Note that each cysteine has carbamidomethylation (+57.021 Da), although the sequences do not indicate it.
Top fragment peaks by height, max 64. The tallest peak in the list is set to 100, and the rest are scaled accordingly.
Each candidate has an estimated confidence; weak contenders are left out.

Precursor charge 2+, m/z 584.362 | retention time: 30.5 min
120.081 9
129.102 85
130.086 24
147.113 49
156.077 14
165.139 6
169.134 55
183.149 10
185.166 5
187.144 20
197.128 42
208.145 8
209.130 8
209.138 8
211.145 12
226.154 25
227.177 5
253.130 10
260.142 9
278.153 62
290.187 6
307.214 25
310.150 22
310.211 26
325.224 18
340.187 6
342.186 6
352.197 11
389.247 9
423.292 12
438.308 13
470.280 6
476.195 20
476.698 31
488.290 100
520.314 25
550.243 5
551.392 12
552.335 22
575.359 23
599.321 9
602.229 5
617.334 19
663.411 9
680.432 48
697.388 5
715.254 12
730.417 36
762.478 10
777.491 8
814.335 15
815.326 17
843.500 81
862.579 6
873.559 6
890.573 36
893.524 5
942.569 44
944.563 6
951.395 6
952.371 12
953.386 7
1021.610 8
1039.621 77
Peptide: KPVLLEPIMK
Confidence in the match: confident
Chemical formula: C55H98N12O13S; Calculated monoisotopic mass: 1166.7097 Da; Share of listed intensity explained: 79%; Protein's organism: Escherichia coli; Neutral mass: 1166.709 Da; Order taken from the database: none
Peak labels:
- 129.102: y(1)-18
- 130.086: y(1)-17
- 147.113: y(1)
- 169.134: internal-PV-28
- 183.149: internal-PI-28
- 197.128: internal-PV
- 208.145: b(2)-18
- 209.130: b(2)-17
- 211.145: internal-PI
- 226.154: b(2)
- 227.177: internal-LL
- 260.142: y(2)-18
- 278.153: y(2)
- 307.214: b(3)-18
- 310.211: internal-PVL
- 325.224: b(3)
- 340.187: internal-LEP
- 342.186: internal-PIM
- 389.247: b(7)(2+)
- 438.308: b(4)
- 470.280: y(4)-18
- 488.290: y(4)
- 520.314: y(9)(2+)
- 551.392: b(5)
- 552.335: internal-PVLLE
- 575.359: p-18(2+)
- 599.321: y(5)-18
- 617.334: y(5)
- 663.411: b(6)-17
- 680.432: b(6)
- 730.417: y(6)
- 777.491: b(7)
- 843.500: y(7)
- 862.579: a(8)
- 890.573: b(8)
- 942.569: y(8)
- 1021.610: b(9)
- 1039.621: y(9)

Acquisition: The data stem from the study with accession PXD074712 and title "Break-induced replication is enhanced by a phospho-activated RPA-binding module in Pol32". Species in the dataset: Escherichia coli and Saccharomyces cerevisiae. Conditions of this sample: material: recombinant Trx-Pol32 RBM (aa 248-264) fusion protein expressed in E. coli; treatment: in vitro kinase reaction with TAP-tagged Cdc5. The peptides come from proteins digested with trypsin. The spectra come from Orbitrap Exploris 480, and fragmentation was by HCD.